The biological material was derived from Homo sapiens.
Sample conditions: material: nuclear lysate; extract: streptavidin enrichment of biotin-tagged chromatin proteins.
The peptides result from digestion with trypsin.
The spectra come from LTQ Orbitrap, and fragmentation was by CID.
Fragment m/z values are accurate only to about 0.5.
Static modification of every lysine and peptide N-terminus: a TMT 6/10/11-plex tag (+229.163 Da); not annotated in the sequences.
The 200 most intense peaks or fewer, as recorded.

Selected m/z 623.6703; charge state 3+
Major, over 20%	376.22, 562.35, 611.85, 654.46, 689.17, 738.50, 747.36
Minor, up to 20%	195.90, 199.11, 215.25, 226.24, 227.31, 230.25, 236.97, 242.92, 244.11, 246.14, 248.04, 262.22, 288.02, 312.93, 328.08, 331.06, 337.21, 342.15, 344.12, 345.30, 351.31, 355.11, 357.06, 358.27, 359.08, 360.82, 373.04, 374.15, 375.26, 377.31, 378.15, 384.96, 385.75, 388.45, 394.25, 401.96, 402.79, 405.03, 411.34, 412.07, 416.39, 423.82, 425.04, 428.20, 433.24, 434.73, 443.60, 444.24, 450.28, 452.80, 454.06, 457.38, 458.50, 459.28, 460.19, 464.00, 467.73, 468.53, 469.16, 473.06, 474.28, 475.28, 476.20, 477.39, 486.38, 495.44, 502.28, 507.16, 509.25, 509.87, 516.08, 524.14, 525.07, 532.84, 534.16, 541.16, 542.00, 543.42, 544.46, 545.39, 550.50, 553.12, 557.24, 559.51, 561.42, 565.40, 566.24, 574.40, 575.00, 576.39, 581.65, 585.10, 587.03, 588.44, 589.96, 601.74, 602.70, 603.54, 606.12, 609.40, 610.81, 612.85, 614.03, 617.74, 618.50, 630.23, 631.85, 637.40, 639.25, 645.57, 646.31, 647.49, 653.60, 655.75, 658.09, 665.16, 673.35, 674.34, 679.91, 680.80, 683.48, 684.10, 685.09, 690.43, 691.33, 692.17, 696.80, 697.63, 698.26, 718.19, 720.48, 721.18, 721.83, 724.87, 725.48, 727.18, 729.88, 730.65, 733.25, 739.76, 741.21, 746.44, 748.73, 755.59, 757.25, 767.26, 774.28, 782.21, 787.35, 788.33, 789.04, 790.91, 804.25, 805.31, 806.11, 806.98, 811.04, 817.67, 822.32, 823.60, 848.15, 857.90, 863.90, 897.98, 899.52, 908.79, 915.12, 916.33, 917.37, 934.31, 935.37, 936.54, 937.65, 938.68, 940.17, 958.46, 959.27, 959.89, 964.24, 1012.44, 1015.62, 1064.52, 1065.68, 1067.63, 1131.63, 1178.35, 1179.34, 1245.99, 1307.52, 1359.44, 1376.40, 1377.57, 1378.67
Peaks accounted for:
738.50 b11-H2O++
654.46 b9++
376.22 y1
562.35 y3
617.74 precursor-H2O+++
475.28 y2
698.26 b10++
377.31 y1 iso1
935.37 b6
1064.52 b7
532.84 b7++
822.32 b5
589.96 b8++
936.54 b6 iso1
476.20 y2 iso1
721.18 b4
467.73 y6++
545.39 y3-NH3
1065.68 b7 iso1
691.33 y4
692.17 y4 iso1
Likeliest peptide: ENTFTIENESVK - 99%
Modifications: only the fixed ones
Chemical formula: C76[13C]8H135N17[15N]2O28
Monoisotopic mass: 1867.9933 Da
Precursor error: -2.3 ppm
Explained intensity: 61%
Backbone bonds with an ion: 8 of 11
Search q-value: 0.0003
Protein match: Elongator complex protein 2 (ELP2, Q6IA86)
Taxon: Homo sapiens
Measured neutral mass: 1867.989 Da
Stretches of unproven order: E1-F4